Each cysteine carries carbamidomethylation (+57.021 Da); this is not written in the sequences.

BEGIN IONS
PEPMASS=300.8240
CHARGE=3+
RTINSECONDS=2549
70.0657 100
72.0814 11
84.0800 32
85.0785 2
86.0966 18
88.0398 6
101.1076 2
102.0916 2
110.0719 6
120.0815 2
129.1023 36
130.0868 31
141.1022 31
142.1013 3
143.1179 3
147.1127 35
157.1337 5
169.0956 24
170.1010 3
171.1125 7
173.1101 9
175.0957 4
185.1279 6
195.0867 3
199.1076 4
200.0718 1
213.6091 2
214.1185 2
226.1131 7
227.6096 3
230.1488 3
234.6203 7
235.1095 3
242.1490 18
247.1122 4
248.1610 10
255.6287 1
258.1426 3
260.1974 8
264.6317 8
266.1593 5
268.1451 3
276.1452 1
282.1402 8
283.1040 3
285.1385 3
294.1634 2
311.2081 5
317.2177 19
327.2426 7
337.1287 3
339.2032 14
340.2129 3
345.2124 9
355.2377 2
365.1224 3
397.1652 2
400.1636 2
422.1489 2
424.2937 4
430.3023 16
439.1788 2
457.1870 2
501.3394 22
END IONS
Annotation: 147.1127 (y1 +K) | 248.1610 (y2 +T) | 345.2124 (y3 +P) | 173.1101 (y3++) | 400.1636 (b3 +DFH) | 457.1870 (b4 +G) | 129.1023 (y1-H2O) | 130.0868 (y1-NH3) | 230.1488 (y2-H2O) | 242.1490 (y5-H2O++) | 439.1788 (b4-H2O) | 88.0398 (a1) | 235.1095 (a2) | 171.1125 (PT-CO internal) | 195.0867 (HG internal) | 199.1076 (PT internal) | 70.0657 (imm P) | 72.0814 (imm V) | 84.0800 (imm K-NH3) | 101.1076 (imm K) | 110.0719 (imm H) | 120.0815 (imm F)
ID: DFHGVPTK
Estimated confidence: 99%
Mods: none
Formula: C41H61N11O12
Theoretical neutral mass: 899.4501 Da
Explained intensity: 55%
From protein: Large ribosomal subunit protein uL5 (rplE, Q04MM4)
Location: 114-121
Species: Streptococcus pneumoniae
Observed mass: 899.450 Da
Order not shown by the fragments: D1-H3

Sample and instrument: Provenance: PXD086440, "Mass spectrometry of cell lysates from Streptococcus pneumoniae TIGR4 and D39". The study covers Streptococcus pneumoniae TIGR4 and Streptococcus pneumoniae D39. Filtered lysates separated on Superdex 75 SEC; fractions 4-5 concentrated (10 kDa cutoff), run on 12% SDS-PAGE, Coomassie-stained bands excised and trypsin-digested; LC-MS/MS on Q Exactive HF. Recorded for this sample: strain: TIGR4; genotype: wild type; material: cell lysate; extract: size-exclusion fractions 4-5, >10 kDa, SDS-PAGE band. Proteolysis: trypsin. The peptides were measured on Q Exactive HF.